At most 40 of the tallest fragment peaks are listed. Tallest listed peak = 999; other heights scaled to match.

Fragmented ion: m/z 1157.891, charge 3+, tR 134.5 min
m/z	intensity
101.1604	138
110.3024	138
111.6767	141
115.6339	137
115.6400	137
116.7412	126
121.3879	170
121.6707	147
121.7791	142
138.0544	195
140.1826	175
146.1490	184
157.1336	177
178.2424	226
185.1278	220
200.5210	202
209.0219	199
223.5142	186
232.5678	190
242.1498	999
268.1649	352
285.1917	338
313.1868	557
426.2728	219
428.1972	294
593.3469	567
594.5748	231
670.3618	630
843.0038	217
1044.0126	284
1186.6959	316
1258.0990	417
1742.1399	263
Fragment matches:
ion	m/z
a2	157.13
b2	185.13
b3	242.15
PGL internal	268.16
a4	285.19
b4	313.19
b5	426.27
PGLC(cam) internal	428.20
y9 2+	593.35
y6	670.36
y16 2+	1044.01
Sequence: ALGALVDSC(cam)APGLC(cam)PDWDSWDASK(tmt)PVNNAR
Confidence: low

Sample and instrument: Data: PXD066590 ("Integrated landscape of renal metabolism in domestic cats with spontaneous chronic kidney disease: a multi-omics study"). Source species: Felis catus. Recorded for this sample: material: kidney medulla. Proteins were proteolysed with trypsin. What were the spectra measured on? Orbitrap Fusion Lumos.